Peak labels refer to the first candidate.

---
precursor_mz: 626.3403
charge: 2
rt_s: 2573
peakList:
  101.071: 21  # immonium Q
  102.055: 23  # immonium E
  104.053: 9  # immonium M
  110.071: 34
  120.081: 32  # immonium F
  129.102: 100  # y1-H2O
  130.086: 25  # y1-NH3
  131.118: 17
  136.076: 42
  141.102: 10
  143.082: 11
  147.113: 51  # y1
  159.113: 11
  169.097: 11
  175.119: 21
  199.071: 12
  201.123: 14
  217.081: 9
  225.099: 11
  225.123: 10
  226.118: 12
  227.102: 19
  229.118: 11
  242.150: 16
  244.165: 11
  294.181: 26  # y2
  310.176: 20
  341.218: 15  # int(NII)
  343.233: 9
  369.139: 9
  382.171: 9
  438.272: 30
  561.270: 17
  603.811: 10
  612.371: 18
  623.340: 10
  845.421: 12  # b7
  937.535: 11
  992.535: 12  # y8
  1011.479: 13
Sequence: KMTEQNIIFK (fairly high, 85%)
PTMs: none
Calculated monoisotopic mass: 1250.6693 Da
Matched intensity: 43%
From protein: FACT complex subunit Ssrp1 (Ssrp, Q05344)
Organism: Drosophila melanogaster
Precursor neutral mass: 1250.666 Da
Residues whose order the peaks leave open: K1-M2, T3-I7

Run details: Taxonomy: Drosophila melanogaster. Peptides were generated by digestion with trypsin. Instrument: Q Exactive, HCD.